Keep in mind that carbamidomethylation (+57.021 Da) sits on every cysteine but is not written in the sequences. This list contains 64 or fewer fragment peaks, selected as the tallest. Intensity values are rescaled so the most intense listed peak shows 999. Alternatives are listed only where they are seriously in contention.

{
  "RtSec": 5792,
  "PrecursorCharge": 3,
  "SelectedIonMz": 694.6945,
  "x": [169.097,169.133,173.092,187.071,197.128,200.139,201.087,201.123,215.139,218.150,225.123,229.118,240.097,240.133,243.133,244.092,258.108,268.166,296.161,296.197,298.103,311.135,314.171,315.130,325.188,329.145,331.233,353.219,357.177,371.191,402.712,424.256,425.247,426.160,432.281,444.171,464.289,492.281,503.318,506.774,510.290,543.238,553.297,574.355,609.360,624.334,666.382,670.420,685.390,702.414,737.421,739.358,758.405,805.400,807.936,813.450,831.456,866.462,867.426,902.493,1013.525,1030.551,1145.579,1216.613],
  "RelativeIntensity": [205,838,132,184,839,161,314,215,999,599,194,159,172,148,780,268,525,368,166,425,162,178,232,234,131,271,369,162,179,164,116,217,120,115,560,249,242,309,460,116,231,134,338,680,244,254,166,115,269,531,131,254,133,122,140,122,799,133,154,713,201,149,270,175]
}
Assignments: 218.15 is y2 +AK | 331.23 is y3 +L | 432.28 is y4 +T | 503.32 is y5 +A | 574.36 is y6 +A | 702.41 is y7 +Q | 831.46 is y8 +E | 902.49 is y9 +A | 1030.55 is y10 +Q | 1145.58 is y11 +D | 1216.61 is y12 +A | 243.13 is b2 +EL | 314.17 is b3 +A | 510.29 is b5 +PV | 609.36 is b6 +V | 666.38 is b7 +G | 737.42 is b8 +A | 866.46 is b9 +E | 200.14 is y2-H2O | 201.12 is y2-NH3 | 685.39 is y7-NH3 | 813.45 is y8-H2O | 1013.53 is y10-NH3 | 506.77 is y10-H2O++ | 225.12 is b2-H2O | 296.16 is b3-H2O | 492.28 is b5-H2O | 215.14 is a2 | 169.10 is internal AP | 169.13 is internal PV-CO | 173.09 is internal AT | 187.07 is internal AD | 197.13 is internal PV | 201.09 is internal AE | 240.10 is internal EQ-H2O | 244.09 is internal DQ | 258.11 is internal EQ | 268.17 is internal APV | 296.20 is internal PVV | 311.14 is internal QAE-H2O | 315.13 is internal ADQ | 329.15 is internal QAE | 353.22 is internal PVVG | 357.18 is internal VGAE | 424.26 is internal PVVGA | 444.17 is internal EADQ | 553.30 is internal PVVGAE
Rank 1: ELAPVVGAEADQAEQAATLAK [0.99]
Molecular formula: C89H148N24O33
Monoisotopic mass: 2081.0641 Da
Precursor mass error: -1.1 ppm
Cleavages seen: 17 of 20
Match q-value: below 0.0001
Source protein: Glycine--tRNA ligase beta subunit (glyS, Q5LTQ5)
Protein positions: 372-392
Species: Ruegeria pomeroyi
Stretches of unproven order: E1-L2, P4-V5, A20-K21

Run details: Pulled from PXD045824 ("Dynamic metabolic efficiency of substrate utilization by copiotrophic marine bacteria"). The study covers Alteromonas macleodii and Ruegeria pomeroyi DSS-3. The sample: strain: DSS-3; material: cells; medium: acetate. Protease used: trypsin. Mass spectrometer: Orbitrap Fusion.